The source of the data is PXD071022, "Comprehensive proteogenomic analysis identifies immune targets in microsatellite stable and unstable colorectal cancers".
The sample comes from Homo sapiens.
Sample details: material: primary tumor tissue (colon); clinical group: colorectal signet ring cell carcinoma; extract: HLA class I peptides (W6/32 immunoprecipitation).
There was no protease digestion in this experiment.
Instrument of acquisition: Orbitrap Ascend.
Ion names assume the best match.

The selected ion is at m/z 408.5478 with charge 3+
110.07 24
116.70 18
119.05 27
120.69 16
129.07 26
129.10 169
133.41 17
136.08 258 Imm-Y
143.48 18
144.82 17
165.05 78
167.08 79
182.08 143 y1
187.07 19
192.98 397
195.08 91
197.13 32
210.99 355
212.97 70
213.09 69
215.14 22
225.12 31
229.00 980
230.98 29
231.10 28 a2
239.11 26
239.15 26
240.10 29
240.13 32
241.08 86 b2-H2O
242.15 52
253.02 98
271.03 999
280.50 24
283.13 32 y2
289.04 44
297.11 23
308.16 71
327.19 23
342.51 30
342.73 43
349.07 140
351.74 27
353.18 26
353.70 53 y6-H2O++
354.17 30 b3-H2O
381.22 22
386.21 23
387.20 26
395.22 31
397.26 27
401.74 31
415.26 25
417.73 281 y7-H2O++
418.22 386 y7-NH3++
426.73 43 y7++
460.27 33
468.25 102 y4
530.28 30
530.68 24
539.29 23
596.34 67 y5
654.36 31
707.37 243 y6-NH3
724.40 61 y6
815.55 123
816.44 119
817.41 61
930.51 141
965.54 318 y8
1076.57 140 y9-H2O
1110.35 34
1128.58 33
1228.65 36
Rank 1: EELQQKKGTY (prob. 99%)
Mods: none | Chemical formula: C53H86N14O19 | Monoisotopic mass: 1222.6194 Da | Species: Homo sapiens | Measured neutral mass: 1222.622 Da | Order not shown by the fragments: K7-G8